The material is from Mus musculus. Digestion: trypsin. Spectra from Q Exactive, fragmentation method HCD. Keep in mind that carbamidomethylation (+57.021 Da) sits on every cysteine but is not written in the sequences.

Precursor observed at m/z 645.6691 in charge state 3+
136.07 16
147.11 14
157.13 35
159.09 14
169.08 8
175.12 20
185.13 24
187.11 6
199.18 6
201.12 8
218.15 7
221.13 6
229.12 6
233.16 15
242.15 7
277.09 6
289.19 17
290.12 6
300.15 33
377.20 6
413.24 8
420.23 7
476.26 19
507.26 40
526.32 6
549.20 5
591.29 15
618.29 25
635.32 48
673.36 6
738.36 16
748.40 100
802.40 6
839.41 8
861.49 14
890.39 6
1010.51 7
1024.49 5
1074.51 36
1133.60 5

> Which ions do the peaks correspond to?
147.11 y1 +K | 218.15 y2 +A | 289.19 y3 +A | 420.23 y4 +M | 507.26 y5 +S | 635.32 y6 +Q | 748.40 y7 +I | 861.49 y8 +I | 1133.60 y11 +SNA | 185.13 b2 +AL | 300.15 b3 +D | 413.24 b4 +L | 526.32 b5 +L | 673.36 b6 +M(+15.99) | 802.40 b7 +E | 1074.51 b10 +SNA | 201.12 y2-NH3 | 618.29 y6-NH3 | 1010.51 b10-CH4SO | 157.13 a2 | 229.12 int(LD) | 242.15 int(IQ) | 277.09 int(M(+15.99)E) | 290.12 int(SMA)

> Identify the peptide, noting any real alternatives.
ALDLLM(+15.99)ESNAIIQSMAAK - 99%
Likely co-fragmented peptide: LFSMENWGGATFDVAMR (3+), giving 175.12 y1 | 377.20 y3 | 476.26 y4 | 591.29 y5 | 839.41 y7 | 1024.49 y10